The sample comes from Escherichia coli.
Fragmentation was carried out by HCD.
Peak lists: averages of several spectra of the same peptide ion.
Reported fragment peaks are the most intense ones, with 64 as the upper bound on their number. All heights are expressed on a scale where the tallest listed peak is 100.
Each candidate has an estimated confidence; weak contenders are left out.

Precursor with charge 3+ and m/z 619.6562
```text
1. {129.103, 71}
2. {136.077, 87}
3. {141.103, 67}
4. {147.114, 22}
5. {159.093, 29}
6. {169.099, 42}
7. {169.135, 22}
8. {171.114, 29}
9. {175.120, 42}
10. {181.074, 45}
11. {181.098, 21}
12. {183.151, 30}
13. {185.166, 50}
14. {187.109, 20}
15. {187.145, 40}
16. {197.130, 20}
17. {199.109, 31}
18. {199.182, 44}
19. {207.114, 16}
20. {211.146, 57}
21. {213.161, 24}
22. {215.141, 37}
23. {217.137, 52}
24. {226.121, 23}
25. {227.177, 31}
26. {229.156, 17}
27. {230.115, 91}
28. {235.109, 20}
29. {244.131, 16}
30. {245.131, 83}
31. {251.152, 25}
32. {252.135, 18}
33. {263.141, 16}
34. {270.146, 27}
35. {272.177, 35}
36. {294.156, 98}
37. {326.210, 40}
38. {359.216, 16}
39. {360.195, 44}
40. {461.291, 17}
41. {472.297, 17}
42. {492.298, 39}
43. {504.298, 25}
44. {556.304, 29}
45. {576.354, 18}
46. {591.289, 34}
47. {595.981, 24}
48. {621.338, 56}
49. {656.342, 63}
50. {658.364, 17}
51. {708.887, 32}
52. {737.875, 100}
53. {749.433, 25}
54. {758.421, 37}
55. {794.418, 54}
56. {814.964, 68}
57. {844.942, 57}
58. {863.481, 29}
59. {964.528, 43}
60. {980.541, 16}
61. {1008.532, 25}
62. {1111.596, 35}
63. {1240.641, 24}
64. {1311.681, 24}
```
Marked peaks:
y1+ +R	175.12
y4+ +GLF	492.30
y5+ +E	621.34
y6+ +K	749.43
y7+ +N	863.48
y8+ +T	964.53
y9+ +F	1111.60
y9++	556.30
y10+ +E	1240.64
y11+ +A	1311.68
y11++	656.34
y12++ +Y	737.88
y13++ +L	794.42
y14++ +T	844.94
y15+++ +P	595.98
b2+ +AP	169.10
b3+ +T	270.15
b3-H2O+	252.14
a2+	141.10
Imm-Y	136.08
Call: APTLYAEFTNKEGLFR, probability 99%
Calculated mass: 1855.9468 Da
Taxon: Escherichia coli
Order not shown by the fragments: G13-F15